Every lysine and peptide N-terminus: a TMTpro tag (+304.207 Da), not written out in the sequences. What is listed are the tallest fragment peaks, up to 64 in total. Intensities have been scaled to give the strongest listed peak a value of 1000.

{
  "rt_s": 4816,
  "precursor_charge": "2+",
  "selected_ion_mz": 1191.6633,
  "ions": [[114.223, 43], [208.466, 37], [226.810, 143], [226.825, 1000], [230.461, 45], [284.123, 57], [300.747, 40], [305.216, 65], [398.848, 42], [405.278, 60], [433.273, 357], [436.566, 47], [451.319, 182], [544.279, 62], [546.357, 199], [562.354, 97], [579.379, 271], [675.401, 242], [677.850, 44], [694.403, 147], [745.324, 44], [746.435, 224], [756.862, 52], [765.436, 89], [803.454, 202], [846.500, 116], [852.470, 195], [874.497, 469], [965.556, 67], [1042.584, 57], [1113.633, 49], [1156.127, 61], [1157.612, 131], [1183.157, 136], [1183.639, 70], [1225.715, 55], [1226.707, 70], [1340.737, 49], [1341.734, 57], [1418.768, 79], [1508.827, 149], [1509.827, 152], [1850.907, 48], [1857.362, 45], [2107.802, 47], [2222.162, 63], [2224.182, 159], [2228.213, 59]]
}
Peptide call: QIEAGAPADLFISADQK 0.99
Mods: only the fixed ones | Monoisotopic mass: 2381.3088 Da | Error: +1.4 ppm | Bonds covered: 14 of 16
Fragment ions: int. PAD = 284.123, whole tag = 305.216, a1 = 405.278, b1 = 433.273, y1 = 451.319, int. PADLF = 544.279, b2 = 546.357, y2-NH3 = 562.354, y2 = 579.379, b3 = 675.401, y3 = 694.403, b4 = 746.435, y4 = 765.436, b5 = 803.454, a6 = 846.500, y5 = 852.470, b6 = 874.497, y6 = 965.556, b8 = 1042.584, b9 = 1157.612, parent-NH3^2 = 1183.157, y8 = 1225.715, y9 = 1340.737, y9+i = 1341.734, y11 = 1508.827, y11+i = 1509.827

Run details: Protease for the digest: trypsin. The spectra were recorded on Orbitrap Fusion Lumos.